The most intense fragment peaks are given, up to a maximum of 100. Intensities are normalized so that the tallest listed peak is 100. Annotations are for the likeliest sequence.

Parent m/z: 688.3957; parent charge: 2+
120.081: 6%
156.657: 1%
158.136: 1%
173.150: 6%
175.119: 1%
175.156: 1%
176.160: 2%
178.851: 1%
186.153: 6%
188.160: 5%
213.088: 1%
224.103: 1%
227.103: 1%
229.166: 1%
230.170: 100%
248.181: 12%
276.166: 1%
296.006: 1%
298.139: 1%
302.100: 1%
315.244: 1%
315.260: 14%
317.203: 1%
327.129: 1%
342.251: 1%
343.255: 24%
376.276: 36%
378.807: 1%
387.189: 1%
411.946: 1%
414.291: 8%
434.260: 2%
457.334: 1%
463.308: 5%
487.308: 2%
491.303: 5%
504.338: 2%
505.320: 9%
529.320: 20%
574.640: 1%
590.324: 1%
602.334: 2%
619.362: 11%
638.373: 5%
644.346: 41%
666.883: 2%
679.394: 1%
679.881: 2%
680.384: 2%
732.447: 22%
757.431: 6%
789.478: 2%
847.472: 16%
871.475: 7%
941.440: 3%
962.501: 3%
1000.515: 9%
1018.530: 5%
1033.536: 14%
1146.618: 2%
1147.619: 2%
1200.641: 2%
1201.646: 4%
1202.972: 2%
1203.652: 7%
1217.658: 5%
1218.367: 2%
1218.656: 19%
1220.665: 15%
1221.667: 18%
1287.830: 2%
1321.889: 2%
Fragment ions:
* 376.276 = y1
* 505.320 = y2
* 619.362 = y3
* 732.447 = y4
* 847.472 = y5
* 962.501 = y6
* 1033.536 = y7
* 343.255 = b1
* 414.291 = b2
* 529.320 = b3
* 644.346 = b4
* 757.431 = b5
* 871.475 = b6
* 1000.515 = b7
* 487.308 = y2-H2O
* 602.334 = y3-NH3
* 315.260 = a1
* 679.394 = prec-H2O++
* 679.881 = prec-NH3++
* 302.100 = int ADD
* 230.170 = tag ion
* 680.384 = prec-NH3++ M+1
Peptide call: [TMT6plex]-LADDLNEK[TMT6plex]
Estimated confidence: high
Elemental formula: C54[13C]8H104N12[15N]2O20
Precursor error: +0.6 ppm
Bonds covered: 7 of 7
Precursor neutral mass: 1374.777 Da

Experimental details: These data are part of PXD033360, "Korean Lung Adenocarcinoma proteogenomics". Derived from Homo sapiens. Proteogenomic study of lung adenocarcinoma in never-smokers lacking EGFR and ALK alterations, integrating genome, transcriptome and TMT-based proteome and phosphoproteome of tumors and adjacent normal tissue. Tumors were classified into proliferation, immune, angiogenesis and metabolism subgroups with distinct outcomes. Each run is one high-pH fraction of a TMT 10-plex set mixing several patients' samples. Protein digestion was performed with trypsin. Instrument and fragmentation method: Q Exactive, HCD.